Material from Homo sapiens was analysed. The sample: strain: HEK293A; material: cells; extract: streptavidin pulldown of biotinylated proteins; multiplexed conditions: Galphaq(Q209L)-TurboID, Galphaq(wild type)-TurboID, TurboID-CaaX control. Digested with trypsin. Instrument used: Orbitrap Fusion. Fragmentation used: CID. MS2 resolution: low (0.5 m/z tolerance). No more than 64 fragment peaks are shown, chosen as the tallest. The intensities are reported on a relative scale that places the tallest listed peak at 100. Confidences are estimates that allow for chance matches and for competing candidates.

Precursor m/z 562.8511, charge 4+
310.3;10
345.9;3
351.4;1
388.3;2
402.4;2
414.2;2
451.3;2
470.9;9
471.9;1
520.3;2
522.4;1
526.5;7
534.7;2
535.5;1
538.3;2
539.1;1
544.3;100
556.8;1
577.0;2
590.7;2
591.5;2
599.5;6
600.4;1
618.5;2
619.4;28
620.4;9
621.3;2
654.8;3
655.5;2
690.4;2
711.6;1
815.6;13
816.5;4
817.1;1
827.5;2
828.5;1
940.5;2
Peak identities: 619.4 = y3, 310.3 = y3++, 654.8 = y6++, 940.5 = b6, 470.9 = b6++, 599.5 = b8++, 815.6 = b9++, 544.3 = b9+++ or y9+++, 620.4 = y3 isotope
Best match: [TMTpro]-TNPPLIQEK[TMTpro]PAK[TMTpro] [firm]
Mods: a TMTpro tag on the N-terminus, a TMTpro tag on K9 and a TMTpro tag on K12; Mass error: -0.9 ppm; Share of listed intensity explained: 77%; Protein match: Eukaryotic translation initiation factor 4 gamma 2 (EIF4G2, P78344); Location: 521-532; Species: Homo sapiens; Order not shown by the fragments: T1-I6, Q7-E8, P10-K12